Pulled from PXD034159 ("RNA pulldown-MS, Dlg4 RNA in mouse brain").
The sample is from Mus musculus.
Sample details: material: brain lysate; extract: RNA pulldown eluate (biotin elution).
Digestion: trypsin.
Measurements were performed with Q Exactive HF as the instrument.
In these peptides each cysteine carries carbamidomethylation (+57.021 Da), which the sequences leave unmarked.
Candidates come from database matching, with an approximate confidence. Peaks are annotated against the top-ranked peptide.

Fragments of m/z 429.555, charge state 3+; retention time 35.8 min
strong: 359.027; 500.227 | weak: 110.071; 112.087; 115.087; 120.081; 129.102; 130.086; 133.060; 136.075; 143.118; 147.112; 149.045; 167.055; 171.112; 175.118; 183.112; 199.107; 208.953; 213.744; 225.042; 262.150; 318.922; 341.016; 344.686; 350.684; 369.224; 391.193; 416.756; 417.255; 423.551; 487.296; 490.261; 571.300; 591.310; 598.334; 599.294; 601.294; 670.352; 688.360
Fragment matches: [(175.118, "y1+"), (262.150, "y2+"), (391.193, "y3+"), (490.261, "y4+"), (591.310, "y5+"), (688.360, "y6+"), (344.686, "y6++"), (500.227, "b4+"), (599.294, "b5+"), (670.352, "y6-H2O+"), (571.300, "a5+"), (423.551, "precursor-H2O+++"), (112.087, "Imm-R-NH3")]
Match: RPMDVPTVESR
Estimated confidence: 99%
Mods: none
Chemical formula: C53H91N17O18S
Calculated monoisotopic mass: 1285.6449 Da
Intensity explained: 35%
Species: Mus musculus